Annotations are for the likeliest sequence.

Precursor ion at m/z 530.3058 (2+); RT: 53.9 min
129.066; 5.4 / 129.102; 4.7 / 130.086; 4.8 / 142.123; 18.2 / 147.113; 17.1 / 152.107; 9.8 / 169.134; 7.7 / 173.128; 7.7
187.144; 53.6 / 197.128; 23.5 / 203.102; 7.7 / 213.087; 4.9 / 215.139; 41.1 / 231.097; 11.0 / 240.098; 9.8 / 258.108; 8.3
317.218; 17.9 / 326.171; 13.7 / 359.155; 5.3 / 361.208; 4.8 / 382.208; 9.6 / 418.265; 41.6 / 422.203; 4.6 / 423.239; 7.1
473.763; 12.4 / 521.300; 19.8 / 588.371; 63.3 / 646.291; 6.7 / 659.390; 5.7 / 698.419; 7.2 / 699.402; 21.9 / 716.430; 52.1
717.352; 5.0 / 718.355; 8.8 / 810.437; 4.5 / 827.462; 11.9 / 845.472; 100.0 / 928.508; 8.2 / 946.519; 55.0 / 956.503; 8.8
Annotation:
y1-H2O+	129.102
y1-NH3+	130.086
y1+	147.113
a2+	187.144
b2-H2O+	197.128
int. TE-CO	203.102
int. TE-H2O	213.087
b2+	215.139
int. TE	231.097
int. EQ-H2O	240.098
int. EQ	258.108
y3+	317.218
b3-H2O+	326.171
int. TEQ	359.155
y4+	418.265
y8++	423.239
y9++	473.763
parent-H2O++	521.300
y6+	588.371
y7-H2O+	698.419
y7-NH3+	699.402
y7+	716.430
y8-H2O+	827.462
y8+	845.472
y9-H2O+	928.508
y9+	946.519
Proposed sequence: LTEQGITGIK (almost certain)
Modified residues: none
Molecular formula: C46H82N12O16
Backbone bonds with an ion: 7 of 9
Neutral mass: 1058.597 Da
Order not fixed by the main ion series: G5-I6, G8-I9

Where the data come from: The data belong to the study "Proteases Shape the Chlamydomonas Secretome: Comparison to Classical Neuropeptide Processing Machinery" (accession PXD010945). The sample derives from Chlamydomonas reinhardtii. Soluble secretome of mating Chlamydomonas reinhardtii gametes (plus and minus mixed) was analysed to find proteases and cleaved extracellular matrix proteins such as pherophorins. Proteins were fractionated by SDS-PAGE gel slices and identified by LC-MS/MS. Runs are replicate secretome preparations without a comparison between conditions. Sample details: material: soluble secretome of mating gametes; extract: SDS-PAGE gel slice, tryptic digest. Protease for the digest: trypsin. Spectra from Orbitrap Fusion.